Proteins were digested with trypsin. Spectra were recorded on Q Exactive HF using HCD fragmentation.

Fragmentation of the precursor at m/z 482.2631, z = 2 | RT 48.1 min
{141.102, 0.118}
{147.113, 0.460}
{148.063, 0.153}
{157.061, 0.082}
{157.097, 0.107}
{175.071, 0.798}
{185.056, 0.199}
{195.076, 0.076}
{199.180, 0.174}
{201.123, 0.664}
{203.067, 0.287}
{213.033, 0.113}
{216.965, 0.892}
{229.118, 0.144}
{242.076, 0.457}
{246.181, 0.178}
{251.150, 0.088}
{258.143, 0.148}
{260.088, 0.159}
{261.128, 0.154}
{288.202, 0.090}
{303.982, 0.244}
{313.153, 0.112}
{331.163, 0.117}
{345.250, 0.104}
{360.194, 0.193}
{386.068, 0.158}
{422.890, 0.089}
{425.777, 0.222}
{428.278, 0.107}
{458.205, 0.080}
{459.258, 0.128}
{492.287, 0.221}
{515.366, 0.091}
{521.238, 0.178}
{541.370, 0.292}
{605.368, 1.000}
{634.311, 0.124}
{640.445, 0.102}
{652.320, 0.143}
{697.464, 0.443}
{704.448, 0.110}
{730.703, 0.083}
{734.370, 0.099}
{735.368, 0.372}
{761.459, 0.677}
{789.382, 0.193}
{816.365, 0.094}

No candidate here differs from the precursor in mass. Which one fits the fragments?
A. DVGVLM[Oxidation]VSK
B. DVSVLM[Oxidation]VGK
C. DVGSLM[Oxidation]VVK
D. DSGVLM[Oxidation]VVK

D, which is DSGVLM[Oxidation]VVK.

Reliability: almost certain
Peaks accounted for: 605.368 -> y_5, 175.071 -> a_2, 761.459 -> y_7, 147.113 -> y_1, 242.076 -> b_3-H2O, 697.464 -> y_7-CH4SO, 541.370 -> y_5-CH4SO, 203.067 -> b_2, 492.287 -> y_4, 185.056 -> b_2-H2O, 360.194 -> int VLM[Oxidation], 246.181 -> y_2, 260.088 -> b_3, 261.128 -> int LM[Oxidation], 157.097 -> int GV, 345.250 -> y_3